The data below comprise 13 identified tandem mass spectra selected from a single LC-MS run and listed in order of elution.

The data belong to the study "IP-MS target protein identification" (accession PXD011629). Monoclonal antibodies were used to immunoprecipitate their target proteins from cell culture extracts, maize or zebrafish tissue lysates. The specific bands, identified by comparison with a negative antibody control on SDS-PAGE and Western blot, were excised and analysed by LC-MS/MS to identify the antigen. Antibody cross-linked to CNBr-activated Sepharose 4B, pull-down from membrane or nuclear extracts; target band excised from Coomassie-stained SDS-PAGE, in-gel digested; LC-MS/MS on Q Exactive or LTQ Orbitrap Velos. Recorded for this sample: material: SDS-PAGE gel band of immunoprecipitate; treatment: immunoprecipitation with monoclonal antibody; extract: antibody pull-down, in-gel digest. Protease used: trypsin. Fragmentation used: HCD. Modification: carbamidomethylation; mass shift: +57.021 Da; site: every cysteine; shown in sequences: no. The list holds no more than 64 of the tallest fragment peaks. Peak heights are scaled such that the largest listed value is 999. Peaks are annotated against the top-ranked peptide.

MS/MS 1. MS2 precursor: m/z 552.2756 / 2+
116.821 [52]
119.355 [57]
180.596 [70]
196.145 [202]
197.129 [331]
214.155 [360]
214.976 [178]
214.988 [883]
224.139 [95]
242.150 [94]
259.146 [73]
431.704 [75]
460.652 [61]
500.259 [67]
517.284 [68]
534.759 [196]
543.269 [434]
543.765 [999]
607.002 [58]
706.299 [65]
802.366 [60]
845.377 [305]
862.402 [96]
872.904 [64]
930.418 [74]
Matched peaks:
mz,ion
517.284,y4
259.146,y4(2+)
862.402,y7 +SEE
431.704,y7(2+)
242.150,b2 +QL
500.259,y4-NH3
845.377,y7-NH3
224.139,b2-H2O
214.155,a2
543.269,parent-H2O(2+)
543.765,parent-NH3(2+)
Candidate sequences: {"QLSEEERGR": "85%", "another sequence or form": "15%"}

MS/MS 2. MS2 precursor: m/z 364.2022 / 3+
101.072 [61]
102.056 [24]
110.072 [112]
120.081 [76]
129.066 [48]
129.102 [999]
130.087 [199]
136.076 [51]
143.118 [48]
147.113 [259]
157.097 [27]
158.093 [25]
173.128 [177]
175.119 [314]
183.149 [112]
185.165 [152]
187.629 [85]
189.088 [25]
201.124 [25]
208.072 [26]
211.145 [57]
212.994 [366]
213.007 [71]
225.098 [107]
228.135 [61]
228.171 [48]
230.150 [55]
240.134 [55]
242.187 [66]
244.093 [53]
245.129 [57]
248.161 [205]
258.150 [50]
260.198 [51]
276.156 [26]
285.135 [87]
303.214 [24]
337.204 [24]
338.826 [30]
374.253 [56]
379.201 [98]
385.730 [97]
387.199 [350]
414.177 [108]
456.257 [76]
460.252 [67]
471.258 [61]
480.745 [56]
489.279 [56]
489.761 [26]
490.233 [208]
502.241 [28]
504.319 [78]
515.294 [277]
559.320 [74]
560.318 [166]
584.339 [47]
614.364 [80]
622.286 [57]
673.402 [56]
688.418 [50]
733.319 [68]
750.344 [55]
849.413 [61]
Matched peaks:
mz,ion
147.113,y1 +K
248.161,y2 +T
379.201,y3 +M
622.286,y5 +DQ
750.344,y6 +Q
849.413,y7 +V
242.187,b2 +LK
584.339,b5 +VQD
129.102,y1-H2O
130.087,y1-NH3
230.150,y2-H2O
490.233,y4-NH3
245.129,y4-H2O(2+)
733.319,y6-NH3
480.745,y8-NH3(2+)
471.258,internal-KVQD
101.072,imm. Q
Candidate sequences: {"LKVQDQMTK": "99%"}
Likely interfering peptide: M[Oxidation]SSPLADAKR, 3+, precursor 364.52. Ions: y1 175.119, y2 303.214, y3 374.253, y4 489.279, y5 560.318, y6 673.402

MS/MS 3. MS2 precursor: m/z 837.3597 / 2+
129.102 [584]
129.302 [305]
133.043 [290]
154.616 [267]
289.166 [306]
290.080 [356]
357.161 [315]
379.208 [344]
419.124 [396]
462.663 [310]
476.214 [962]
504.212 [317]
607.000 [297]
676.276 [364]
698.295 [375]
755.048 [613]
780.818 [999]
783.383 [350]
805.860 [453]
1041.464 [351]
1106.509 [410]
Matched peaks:
mz,ion
379.208,y3 +FGR
783.383,y6 +EKM[Oxidation]
1041.464,y8 +EE
780.818,y12(2+)
504.212,b4
1106.509,y9-CH4SO
357.161,b3-H2O
476.214,a4
419.124,internal-CEE
133.043,imm. C(cam)
Candidate sequences: {"LTCEEEEEKM[Oxidation]FGR": "90%"}

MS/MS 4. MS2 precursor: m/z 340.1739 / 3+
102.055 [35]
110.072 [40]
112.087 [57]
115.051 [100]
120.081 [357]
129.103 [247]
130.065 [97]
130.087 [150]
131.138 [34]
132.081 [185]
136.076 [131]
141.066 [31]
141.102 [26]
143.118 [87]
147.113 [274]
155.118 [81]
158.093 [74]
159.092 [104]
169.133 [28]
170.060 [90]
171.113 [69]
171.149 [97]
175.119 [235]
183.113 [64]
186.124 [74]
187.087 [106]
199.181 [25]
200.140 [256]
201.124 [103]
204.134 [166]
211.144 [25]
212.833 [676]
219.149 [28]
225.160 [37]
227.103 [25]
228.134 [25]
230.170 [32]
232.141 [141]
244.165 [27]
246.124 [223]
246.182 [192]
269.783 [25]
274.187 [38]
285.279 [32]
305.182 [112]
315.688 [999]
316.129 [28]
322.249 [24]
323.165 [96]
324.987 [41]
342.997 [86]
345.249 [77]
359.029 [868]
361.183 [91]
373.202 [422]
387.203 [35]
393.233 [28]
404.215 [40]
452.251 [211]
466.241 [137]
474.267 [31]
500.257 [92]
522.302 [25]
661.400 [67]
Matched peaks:
mz,ion
175.119,y1 +R
232.141,y2 +G
361.183,y3 +E
315.688,y5(2+) +LR
373.202,y6(2+) +D
466.241,y7(2+) +W
158.093,y1-NH3
500.257,y4-NH3
246.124,a2
102.055,imm. E
112.087,imm. R-NH3
159.092,imm. W
Candidate sequences: {"SWDLREGR": "99%"}

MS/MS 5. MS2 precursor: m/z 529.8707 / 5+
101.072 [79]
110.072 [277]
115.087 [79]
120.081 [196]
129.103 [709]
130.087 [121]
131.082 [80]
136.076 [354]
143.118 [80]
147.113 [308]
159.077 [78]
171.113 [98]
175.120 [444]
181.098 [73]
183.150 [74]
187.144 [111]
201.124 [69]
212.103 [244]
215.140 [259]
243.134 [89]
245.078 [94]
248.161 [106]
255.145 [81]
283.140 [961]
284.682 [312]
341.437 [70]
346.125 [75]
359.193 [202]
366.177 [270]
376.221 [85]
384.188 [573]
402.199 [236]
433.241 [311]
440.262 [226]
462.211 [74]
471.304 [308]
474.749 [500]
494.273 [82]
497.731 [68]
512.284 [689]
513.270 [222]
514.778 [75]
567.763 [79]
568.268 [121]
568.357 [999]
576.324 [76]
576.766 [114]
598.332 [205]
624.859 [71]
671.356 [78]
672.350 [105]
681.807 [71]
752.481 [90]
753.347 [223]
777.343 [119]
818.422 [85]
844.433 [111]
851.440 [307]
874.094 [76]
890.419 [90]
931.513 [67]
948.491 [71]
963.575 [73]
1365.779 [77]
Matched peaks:
mz,ion
147.113,y1 +K
471.304,y4 +PAR
568.357,y5 +P
284.682,y5(2+)
752.481,y7 +AL
963.575,y9 +PN
576.324,y11(2+) +TS
624.859,y12(2+) +P
671.356,y19(3+)
159.077,b2 +AS
576.766,b11(2+)
890.419,b18(2+)
129.103,y1-H2O
130.087,y1-NH3
753.347,b8-H2O
567.763,b11-H2O(2+)
131.082,a2
283.140,internal-PNA
110.072,imm. H
120.081,imm. F
136.076,imm. Y
Candidate sequences: {"ASPGHSPHYFAASSPTSPNALPPARK": "90%"}

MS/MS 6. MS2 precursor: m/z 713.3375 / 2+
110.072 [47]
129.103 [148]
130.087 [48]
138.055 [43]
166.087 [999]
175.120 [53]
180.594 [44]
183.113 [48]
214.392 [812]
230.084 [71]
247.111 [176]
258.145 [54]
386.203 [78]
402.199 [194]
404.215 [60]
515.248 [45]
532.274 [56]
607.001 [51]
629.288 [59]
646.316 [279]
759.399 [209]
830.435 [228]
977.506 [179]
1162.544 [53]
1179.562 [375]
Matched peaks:
mz,ion
404.215,y3 +EQK
532.274,y4 +Q
646.316,y5 +N
759.399,y6 +I
830.435,y7 +A
977.506,y8 +F
1179.562,y10 +SD
247.111,b2 +VM[Oxidation]
129.103,y1-H2O
130.087,y1-NH3
258.145,y2-NH3
386.203,y3-H2O
515.248,y4-NH3
629.288,y5-NH3
1162.544,y10-NH3
183.113,b2-CH4SO
Candidate sequences: {"VM[Oxidation]SDFAINQEQK": "99%"}

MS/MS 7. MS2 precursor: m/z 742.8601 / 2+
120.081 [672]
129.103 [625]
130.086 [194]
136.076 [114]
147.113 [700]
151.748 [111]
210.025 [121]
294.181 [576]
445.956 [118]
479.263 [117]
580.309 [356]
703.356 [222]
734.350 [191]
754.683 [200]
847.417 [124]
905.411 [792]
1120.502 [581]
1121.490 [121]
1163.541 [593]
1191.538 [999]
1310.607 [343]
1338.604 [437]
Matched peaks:
mz,ion
147.113,y1 +K
294.181,y2 +F
479.263,y5 +GGA
580.309,y6 +T
703.356,b6
905.411,b8 +SD
1120.502,b11 +TGG
1191.538,b12 +A
1338.604,b13 +F
129.103,y1-H2O
130.086,y1-NH3
1310.607,y13-H2O
1163.541,a12
734.350,parent-NH3(2+)
120.081,imm. F
Candidate sequences: {"RNVGFESDTGGAFK": "90%"}

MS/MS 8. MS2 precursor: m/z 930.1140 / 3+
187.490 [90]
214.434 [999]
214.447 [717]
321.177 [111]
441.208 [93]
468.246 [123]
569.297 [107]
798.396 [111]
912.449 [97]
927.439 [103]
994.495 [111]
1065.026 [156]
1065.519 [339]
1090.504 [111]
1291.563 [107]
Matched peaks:
mz,ion
321.177,y3 +SSK
468.246,y4 +F
569.297,y5 +T
798.396,y7 +TQ
927.439,y8 +E
1090.504,y9 +Y
441.208,b8(2+)
994.495,b9 +I
Candidate sequences: {"TVNKHGDEIITSTTSNYETQTFSSK": "90%"}

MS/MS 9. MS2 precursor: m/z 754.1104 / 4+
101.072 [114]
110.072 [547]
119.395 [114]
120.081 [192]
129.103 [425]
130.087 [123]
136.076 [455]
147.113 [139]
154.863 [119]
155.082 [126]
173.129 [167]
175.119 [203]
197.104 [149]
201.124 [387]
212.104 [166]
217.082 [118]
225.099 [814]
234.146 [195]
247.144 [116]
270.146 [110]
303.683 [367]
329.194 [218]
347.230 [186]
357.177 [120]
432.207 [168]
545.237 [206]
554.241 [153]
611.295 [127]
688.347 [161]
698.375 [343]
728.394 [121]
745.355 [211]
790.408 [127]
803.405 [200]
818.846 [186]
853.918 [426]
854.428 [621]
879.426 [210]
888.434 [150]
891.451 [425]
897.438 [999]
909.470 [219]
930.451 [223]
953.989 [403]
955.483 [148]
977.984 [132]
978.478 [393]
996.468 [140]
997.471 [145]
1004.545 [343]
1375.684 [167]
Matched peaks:
mz,ion
147.113,y1 +K
234.146,y2 +S
347.230,y3 +L
790.408,y7
891.451,y8 +T
1004.545,y9 +I
1375.684,y12 +NEQ
688.347,y12(2+)
803.405,y14(2+) +VM
853.918,y15(2+) +T
897.438,y16(2+) +S
953.989,y17(2+) +L
930.451,y24(3+)
225.099,b2 +SH
554.241,b9(2+)
129.103,y1-H2O
130.087,y1-NH3
888.434,y16-H2O(2+)
545.237,b9-H2O(2+)
745.355,b13-H2O(2+)
197.104,a2
173.129,internal-LS-CO
201.124,internal-LS
217.082,internal-SE
101.072,imm. Q
110.072,imm. H
136.076,imm. Y
854.428,y15(2+) M+1
Candidate sequences: {"SHYKDM[Oxidation]LSELSTVMNEQITGRDDLSK": "90%"}

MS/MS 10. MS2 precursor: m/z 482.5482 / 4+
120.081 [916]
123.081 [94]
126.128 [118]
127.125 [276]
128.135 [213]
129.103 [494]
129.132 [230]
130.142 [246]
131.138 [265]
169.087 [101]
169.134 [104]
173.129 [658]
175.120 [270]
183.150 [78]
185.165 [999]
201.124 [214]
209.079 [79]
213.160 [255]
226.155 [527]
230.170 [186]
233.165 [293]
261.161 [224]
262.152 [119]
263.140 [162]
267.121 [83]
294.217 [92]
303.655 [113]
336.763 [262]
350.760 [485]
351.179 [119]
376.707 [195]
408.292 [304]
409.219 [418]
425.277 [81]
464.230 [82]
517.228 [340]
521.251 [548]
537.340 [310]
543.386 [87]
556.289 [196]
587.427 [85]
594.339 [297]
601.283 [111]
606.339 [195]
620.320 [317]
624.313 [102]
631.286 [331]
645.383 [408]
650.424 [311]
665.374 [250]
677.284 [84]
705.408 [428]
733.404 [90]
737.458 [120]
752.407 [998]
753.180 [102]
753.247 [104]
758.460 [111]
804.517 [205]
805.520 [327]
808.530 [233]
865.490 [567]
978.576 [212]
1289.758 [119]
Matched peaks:
mz,ion
594.339,y4
665.374,y5 +A
752.407,y6 +S
376.707,y6(2+)
865.490,y7 +L
978.576,y8 +I
1289.758,y11 +PTI
645.383,y11(2+)
213.160,b2 +VL
129.103,y1-H2O
185.165,a2
425.277,internal-PTII
537.340,internal-PKPTI
650.424,internal-PKPTII
Candidate sequences: {"VLSLPKPTIILSAYQRK": "90%"}

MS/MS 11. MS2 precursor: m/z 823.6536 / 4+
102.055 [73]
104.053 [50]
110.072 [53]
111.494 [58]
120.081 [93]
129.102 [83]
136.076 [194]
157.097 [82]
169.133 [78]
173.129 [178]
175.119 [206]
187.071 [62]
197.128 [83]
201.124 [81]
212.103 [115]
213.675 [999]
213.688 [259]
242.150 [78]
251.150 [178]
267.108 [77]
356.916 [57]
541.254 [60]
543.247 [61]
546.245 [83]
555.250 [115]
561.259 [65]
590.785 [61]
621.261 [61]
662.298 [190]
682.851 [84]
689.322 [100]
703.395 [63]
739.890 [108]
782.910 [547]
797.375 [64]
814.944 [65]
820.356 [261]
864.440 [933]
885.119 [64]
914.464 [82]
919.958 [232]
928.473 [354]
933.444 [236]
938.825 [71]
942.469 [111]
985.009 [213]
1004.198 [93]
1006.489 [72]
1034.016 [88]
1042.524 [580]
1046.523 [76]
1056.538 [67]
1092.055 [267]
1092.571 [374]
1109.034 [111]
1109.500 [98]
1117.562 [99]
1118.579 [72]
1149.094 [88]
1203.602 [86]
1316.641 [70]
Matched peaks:
mz,ion
175.119,y1 +R
1092.571,y9
682.851,y12(2+) +ANS
782.910,y14(2+) +SL
864.440,y15(2+) +Y
928.473,y16(2+) +Q
985.009,y17(2+) +L
1042.524,y18(2+) +D
1092.055,y19(2+) +V
885.119,y23(3+)
267.108,b2 +EH
1109.500,b9
555.250,b9(2+)
662.298,b11(2+) +VD
919.958,y16-NH3(2+)
1034.016,y18-NH3(2+)
621.261,b5-H2O
546.245,b9-H2O(2+)
102.055,a1
173.129,internal-SL-CO
201.124,internal-SL
242.150,internal-LQ
104.053,imm. M
110.072,imm. H
136.076,imm. Y
Candidate sequences: {"EHEKDPEMLVDLQYSLANSYASTPELRR": "90%"}

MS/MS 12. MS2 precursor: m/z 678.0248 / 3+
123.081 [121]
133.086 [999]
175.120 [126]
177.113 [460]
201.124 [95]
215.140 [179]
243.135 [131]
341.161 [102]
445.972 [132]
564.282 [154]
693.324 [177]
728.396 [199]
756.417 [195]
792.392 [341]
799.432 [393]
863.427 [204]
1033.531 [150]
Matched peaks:
mz,ion
175.120,y1 +R
564.282,y4 +LM[Oxidation]E
693.324,y5 +E
792.392,y6 +V
863.427,y7 +A
1033.531,y9 +GL
243.135,b2 +EL
728.396,y6-CH4SO
799.432,y7-CH4SO
215.140,a2
Candidate sequences: {"ELVLSELSQGLAVELM[Oxidation]ER": "90%"}

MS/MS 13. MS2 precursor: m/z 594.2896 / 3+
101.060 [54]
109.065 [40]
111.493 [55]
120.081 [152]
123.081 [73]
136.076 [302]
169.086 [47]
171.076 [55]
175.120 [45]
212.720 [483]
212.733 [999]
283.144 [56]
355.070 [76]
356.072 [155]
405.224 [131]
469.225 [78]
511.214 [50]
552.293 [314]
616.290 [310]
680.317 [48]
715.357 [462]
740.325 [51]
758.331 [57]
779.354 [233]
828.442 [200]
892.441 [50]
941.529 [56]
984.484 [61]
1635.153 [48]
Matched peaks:
mz,ion
175.120,y1 +R
469.225,y3 +FM[Oxidation]
616.290,y4 +F
779.354,y5 +Y
892.441,y6 +L
405.224,y3-CH4SO
552.293,y4-CH4SO
715.357,y5-CH4SO
828.442,y6-CH4SO
941.529,y7-CH4SO
171.076,b2-H2O
758.331,b8-H2O
120.081,imm. F
136.076,imm. Y
Candidate sequences: {"STQTEASALLYFFM[Oxidation]R": "90%"}